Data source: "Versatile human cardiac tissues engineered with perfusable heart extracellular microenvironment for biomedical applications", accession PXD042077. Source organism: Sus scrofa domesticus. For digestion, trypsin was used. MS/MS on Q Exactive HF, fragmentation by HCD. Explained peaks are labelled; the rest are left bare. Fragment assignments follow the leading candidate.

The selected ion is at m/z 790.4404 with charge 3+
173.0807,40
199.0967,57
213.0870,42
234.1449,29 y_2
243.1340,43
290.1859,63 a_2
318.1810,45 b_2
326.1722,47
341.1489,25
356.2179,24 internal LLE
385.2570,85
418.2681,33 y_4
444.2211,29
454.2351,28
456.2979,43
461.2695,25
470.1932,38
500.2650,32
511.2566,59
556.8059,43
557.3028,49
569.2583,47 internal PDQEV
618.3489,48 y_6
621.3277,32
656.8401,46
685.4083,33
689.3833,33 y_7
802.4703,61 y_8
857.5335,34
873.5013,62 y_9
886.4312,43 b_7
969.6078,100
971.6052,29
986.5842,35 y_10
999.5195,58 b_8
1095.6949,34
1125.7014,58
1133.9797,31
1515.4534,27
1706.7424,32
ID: [Carbamidomethyl]-IFPDQEVLLEAALALAAEIASK (speculative)
Measured neutral mass: 2368.299 Da